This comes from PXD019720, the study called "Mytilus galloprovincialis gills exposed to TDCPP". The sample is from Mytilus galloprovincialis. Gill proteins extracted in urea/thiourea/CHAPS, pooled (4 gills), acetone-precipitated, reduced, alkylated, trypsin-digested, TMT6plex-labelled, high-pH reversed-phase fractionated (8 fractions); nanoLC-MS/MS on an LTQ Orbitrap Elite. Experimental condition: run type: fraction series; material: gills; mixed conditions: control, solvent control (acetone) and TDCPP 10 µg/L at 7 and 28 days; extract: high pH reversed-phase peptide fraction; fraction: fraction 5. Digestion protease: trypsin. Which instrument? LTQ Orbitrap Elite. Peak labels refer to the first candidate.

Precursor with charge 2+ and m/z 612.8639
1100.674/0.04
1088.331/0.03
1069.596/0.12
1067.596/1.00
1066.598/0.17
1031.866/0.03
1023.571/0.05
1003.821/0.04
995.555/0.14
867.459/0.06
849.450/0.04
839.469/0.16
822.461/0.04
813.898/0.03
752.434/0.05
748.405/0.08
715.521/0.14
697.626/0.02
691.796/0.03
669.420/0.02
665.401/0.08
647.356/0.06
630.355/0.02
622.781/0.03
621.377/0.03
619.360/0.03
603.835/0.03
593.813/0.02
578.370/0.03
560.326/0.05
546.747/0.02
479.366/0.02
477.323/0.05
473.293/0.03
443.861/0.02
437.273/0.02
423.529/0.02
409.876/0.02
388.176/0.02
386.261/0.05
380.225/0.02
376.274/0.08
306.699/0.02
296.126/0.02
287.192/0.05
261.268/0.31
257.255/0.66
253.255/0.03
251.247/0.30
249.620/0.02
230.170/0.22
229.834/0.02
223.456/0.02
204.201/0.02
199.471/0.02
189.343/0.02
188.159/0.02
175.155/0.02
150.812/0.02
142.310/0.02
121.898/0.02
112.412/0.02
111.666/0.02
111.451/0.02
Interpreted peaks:
| m/z | ion |
|---|---|
| 230.17 | tag ion |
| 287.19 | b(1) |
| 376.27 | y(1) |
| 386.26 | b(2) |
| 473.29 | b(3) |
| 477.32 | y(2) |
| 560.33 | b(4) |
| 578.37 | y(3) |
| 619.36 | a(5) |
| 647.36 | b(5) |
| 665.40 | y(4) |
| 748.41 | b(6) |
| 752.43 | y(5) |
| 839.47 | y(6) |
| 849.45 | b(7) |
Rank 1: [TMT6plex]-GVSSSTTK[TMT6plex]
Reliability: high
Calculated monoisotopic mass: 1223.7127 Da
Explained intensity: 22%
Backbone bonds with an ion: 7 of 7
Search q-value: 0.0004
Protein's organism: Mytilus galloprovincialis
Residues the ladder does not order: none